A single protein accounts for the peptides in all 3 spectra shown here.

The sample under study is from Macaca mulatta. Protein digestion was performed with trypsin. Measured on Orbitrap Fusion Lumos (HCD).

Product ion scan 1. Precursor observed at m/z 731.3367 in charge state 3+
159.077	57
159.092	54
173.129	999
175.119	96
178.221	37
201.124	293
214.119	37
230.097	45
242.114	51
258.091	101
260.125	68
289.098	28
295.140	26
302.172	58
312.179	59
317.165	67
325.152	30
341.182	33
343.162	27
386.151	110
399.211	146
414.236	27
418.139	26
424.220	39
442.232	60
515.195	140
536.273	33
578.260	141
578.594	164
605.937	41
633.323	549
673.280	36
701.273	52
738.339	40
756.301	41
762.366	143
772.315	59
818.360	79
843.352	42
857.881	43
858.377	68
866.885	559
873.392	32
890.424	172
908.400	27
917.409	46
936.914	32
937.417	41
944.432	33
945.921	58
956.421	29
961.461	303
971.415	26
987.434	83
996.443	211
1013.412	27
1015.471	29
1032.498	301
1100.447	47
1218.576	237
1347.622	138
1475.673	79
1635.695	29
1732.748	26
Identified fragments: 175.119 y1, 312.179 y2, 399.211 y3, 536.273 y4, 633.323 y5, 317.165 y5++, 762.366 y6, 890.424 y7, 961.461 y8, 1032.498 y9, 1218.576 y10, 1347.622 y11, 1475.673 y12, 738.339 y12++, 818.360 y13++, 866.885 y14++, 917.409 y15++, 945.921 y16++, 996.443 y17++, 201.124 b2, 302.172 b3, 260.125 y4-NH3++, 873.392 y7-NH3, 944.432 y8-NH3, 1015.471 y9-NH3, 857.881 y14-H2O++, 858.377 y14-NH3++, 908.400 y15-H2O++, 936.914 y16-H2O++, 987.434 y17-H2O++, 341.182 b4-H2O, 442.232 b5-H2O, 956.421 b9-H2O, 173.129 a2, 159.077 internal TG, 230.097 internal PC[Carbamidomethyl]-CO, 258.091 internal PC[Carbamidomethyl], 289.098 internal C[Carbamidomethyl]Q, 386.151 internal PC[Carbamidomethyl]Q, 418.139 internal C[Carbamidomethyl]QE, 515.195 internal PC[Carbamidomethyl]QE, 701.273 internal PC[Carbamidomethyl]QEW, 159.092 imm W, 937.417 y16-H2O++ isotope
Candidate: TVTGTPC[Carbamidomethyl]QEWAAQEPHSHR - 99%

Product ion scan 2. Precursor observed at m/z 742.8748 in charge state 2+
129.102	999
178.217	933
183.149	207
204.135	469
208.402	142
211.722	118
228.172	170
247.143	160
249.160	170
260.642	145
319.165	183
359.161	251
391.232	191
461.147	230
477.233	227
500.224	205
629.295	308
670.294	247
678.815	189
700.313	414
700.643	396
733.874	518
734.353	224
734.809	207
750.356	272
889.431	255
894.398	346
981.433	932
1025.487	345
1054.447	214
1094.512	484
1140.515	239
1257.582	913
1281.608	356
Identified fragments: 204.135 y2, 319.165 y3, 477.233 y5, 894.398 y8, 981.433 y9, 1094.512 y10, 1257.582 y11, 629.295 y11++, 678.815 y12++, 228.172 b2, 391.232 b3, 1281.608 b11, 129.102 y1-H2O, 359.161 y4-NH3, 733.874 precursor-H2O++, 734.353 precursor-NH3++
Candidate: KVYLSEC[Carbamidomethyl]KTGN[Deamidated]GK - 99%

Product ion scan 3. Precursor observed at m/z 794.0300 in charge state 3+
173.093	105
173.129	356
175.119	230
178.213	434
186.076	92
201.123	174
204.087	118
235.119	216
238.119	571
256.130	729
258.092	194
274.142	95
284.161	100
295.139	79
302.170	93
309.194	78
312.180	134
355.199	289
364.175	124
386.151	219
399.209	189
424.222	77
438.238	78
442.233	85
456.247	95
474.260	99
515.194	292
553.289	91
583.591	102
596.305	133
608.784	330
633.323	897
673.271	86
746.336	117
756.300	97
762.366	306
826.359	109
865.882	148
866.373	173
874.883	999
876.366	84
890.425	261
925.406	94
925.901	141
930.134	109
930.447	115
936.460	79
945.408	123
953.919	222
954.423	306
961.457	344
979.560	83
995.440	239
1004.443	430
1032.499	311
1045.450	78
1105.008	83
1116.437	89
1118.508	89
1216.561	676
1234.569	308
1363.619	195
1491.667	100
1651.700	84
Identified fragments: 175.119 y1, 312.180 y2, 399.209 y3, 633.323 y5, 762.366 y6, 890.425 y7, 961.457 y8, 1032.499 y9, 1234.569 y10, 1363.619 y11, 1491.667 y12, 746.336 y12++, 1651.700 y13, 826.359 y13++, 874.883 y14++, 925.406 y15++, 953.919 y16++, 1004.443 y17++, 173.093 b2, 274.142 b3, 474.260 b5, 1216.561 y10-H2O, 608.784 y10-H2O++, 865.882 y14-H2O++, 866.373 y14-NH3++, 945.408 y16-NH3++, 995.440 y17-H2O++, 256.130 b3-H2O, 355.199 b4-H2O, 456.247 b5-H2O, 173.129 internal TV-CO, 201.123 internal TV, 235.119 internal PH, 258.092 internal PC[Carbamidomethyl], 284.161 internal TTV-H2O, 302.170 internal TTV, 386.151 internal PC[Carbamidomethyl]Q, 515.194 internal PC[Carbamidomethyl]QE, 925.901 y15++ isotope, 954.423 y16++ isotope
Candidate: ATTVTGTPC[Carbamidomethyl]QEW[Oxidation]AAQEPHSHR - 90%

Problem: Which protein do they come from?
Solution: Plasminogen (PLG, P12545).

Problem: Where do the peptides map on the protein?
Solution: KVYLSECKTGNGK (97-109), ATTVTGTPCQEWAAQEPHSHR (494-514), TVTGTPCQEWAAQEPHSHR (496-514).

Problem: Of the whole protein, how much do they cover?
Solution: They cover 34 of 810 residues (4%).